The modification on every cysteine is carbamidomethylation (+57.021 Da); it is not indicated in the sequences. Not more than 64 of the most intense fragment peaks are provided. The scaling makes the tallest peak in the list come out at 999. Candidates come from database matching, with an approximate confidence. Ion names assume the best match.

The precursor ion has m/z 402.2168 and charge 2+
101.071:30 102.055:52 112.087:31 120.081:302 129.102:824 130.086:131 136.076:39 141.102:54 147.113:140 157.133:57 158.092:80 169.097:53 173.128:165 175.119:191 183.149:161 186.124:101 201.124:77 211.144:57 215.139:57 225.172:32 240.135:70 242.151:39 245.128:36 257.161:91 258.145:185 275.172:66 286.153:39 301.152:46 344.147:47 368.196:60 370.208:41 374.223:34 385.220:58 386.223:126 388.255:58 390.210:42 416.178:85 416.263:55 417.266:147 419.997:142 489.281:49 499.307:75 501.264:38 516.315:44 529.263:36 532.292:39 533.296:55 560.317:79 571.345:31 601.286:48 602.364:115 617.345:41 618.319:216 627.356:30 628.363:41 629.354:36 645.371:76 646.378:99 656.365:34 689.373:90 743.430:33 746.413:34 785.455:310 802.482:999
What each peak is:
| m/z | ion |
|---|---|
| 101.071 | Q immonium |
| 129.102 | y1-H2O+ |
| 130.086 | y1-NH3+ |
| 147.113 | y1+ |
| 169.097 | b2-NH3+ |
| 186.124 | b2+ |
| 257.161 | y2-H2O+ |
| 258.145 | y2-NH3+ |
| 275.172 | y2+ |
| 301.152 | b3+ |
| 388.255 | y3+ |
| 416.178 | b4+ |
| 501.264 | a5+ |
| 529.263 | b5+ |
| 601.286 | y5-NH3+ |
| 618.319 | y5+ |
| 746.413 | y6+ |
Candidates: {"GKDDIQK": "99%"}
Modifications: none
Chemical formula: C33H58N10O13
Monoisotopic mass: 802.4185 Da
Precursor error: +0.7 ppm
Cleavage: one end was not made by the enzyme
Residues the ladder does not order: none

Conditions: Organisms in this study: Homo sapiens and Mus musculus. The sample: material: testis lysate; treatment: control IgG pull-down. Enzymatic digestion was performed using trypsin. Source instrument: Orbitrap Fusion Lumos. Where isotope peaks gave a fragment's charge, it was converted to its singly charged m/z.